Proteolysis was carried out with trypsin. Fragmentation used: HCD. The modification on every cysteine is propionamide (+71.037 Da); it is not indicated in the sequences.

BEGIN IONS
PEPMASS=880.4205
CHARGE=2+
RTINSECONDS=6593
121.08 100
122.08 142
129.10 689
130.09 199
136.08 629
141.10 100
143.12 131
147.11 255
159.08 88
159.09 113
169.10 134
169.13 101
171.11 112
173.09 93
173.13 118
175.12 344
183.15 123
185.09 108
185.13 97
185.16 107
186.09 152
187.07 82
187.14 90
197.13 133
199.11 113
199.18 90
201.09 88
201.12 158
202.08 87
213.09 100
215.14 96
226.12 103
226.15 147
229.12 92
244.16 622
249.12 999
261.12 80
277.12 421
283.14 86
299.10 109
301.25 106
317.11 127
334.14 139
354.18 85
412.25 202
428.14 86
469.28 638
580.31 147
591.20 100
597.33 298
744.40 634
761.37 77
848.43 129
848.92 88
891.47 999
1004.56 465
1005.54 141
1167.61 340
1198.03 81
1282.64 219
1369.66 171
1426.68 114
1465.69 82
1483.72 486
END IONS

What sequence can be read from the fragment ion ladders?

Charge 2+ and m/z 880.4205 put the neutral mass of the precursor at 1758.826 Da.

y series, reading in from the C-terminus, initial value water plus a proton (19.018):
y1 147.11: +128.09 = K
y2 244.16: +97.05 = P
y4 412.25: +168.09 = a gap that fits A + P (order open)
y5 469.28: +57.03 = G
y6 597.33: +128.05 = Q
y7 744.40: +147.07 = F
y8 891.47: +147.07 = F
y9 1004.56: +113.09 = L/I
y10 1167.61: +163.05 = Y
y11 1282.64: +115.03 = D
y12 1369.66: +87.02 = S
y13 1426.68: +57.02 = G
MH+ minus the last y ion: 333.15 = a gap that fits F + W (order open)

b series read N-terminus first; origin at a proton (1.007):
b2 277.12: +276.11 = a gap that fits E + F (order open)
b3 334.14: +57.02 = G

Putting the steps together: <276.11>GGSDYLFFQG<168.09>PK. This is not a full sequence. Mass does not tell L from I, so L stands for either.

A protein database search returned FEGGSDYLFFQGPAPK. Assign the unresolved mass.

276.11 = FE (calculated 276.111)
168.09 = PA (calculated 168.090)
The whole peptide comes to 1758.825 Da, against 1758.826 measured.

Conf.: very high
Fragment annotation: {"129.10": "y1-H2O", "130.09": "y1-NH3", "136.08": "Imm-Y", "141.10": "internal PA-CO", "147.11": "y1", "159.08": "internal EG-CO", "169.10": "internal PA", "187.07": "internal EG", "202.08": "internal GGS", "226.12": "internal GPA", "226.15": "y2-H2O", "244.16": "y2", "249.12": "a2", "277.12": "b2", "283.14": "internal QGP", "317.11": "internal GGSD", "334.14": "b3", "354.18": "internal QGPA", "412.25": "y4", "469.28": "y5", "580.31": "y6-NH3", "597.33": "y6", "744.40": "y7", "891.47": "y8", "1004.56": "y9", "1167.61": "y10", "1282.64": "y11", "1369.66": "y12", "1426.68": "y13", "1465.69": "y14-H2O", "1483.72": "y14"}